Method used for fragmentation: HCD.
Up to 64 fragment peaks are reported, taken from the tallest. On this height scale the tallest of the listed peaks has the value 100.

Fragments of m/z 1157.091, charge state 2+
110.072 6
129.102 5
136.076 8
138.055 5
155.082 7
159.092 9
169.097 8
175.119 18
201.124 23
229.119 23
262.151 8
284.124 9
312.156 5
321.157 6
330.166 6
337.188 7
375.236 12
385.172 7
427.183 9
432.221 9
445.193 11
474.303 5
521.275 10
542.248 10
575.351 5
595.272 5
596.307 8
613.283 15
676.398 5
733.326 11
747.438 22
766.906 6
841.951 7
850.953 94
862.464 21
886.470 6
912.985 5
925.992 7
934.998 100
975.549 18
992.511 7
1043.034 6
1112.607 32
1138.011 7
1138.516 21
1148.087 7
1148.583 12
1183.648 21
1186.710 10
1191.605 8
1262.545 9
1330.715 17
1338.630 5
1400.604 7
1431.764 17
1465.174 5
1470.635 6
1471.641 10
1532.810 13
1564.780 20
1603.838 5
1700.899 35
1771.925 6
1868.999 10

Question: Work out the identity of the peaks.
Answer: 175.119 y1 +R, 262.151 y2 +S, 375.236 y3 +L, 474.303 y4 +V, 575.351 y5 +T, 676.398 y6 +T, 747.438 y7 +A, 862.464 y8 +D, 975.549 y9 +L, 1112.607 y10 +H, 1183.648 y11 +A, 1330.715 y12 +F, 1431.764 y13 +T, 1532.810 y14 +T, 766.906 y14^2+, 1603.838 y15 +A, 1700.899 y16 +P, 850.953 y16^2+, 1771.925 y17 +A, 886.470 y17^2+, 1868.999 y18 +P, 934.998 y18^2+, 992.511 y19^2+ +D, 1043.034 y20^2+ +T, 229.119 b2 +DL, 330.166 b3 +T, 445.193 b4 +D, 542.248 b5 +P, 613.283 b6 +A, 1338.630 b13, 841.951 y16-18^2+, 925.992 y18-18^2+, 312.156 b3-18, 427.183 b4-18, 595.272 b6-18, 201.124 a2, 1148.087 precursor-18^2+, 1148.583 precursor-17^2+, 169.097 internal PA, 284.124 internal DPA, 337.188 internal PAPA, 385.172 internal TDPA, 110.072 immonium H

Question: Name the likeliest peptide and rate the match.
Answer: DLTDPAPATTFAHLDATTVLSR
Certainty: 0.99

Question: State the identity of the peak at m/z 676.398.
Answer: The ion y6 accounts for m/z 676.398: the last 6 residues (TTVLSR), charge 1+.

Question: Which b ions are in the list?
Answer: b2, b3, b4, b5, b6 and b13.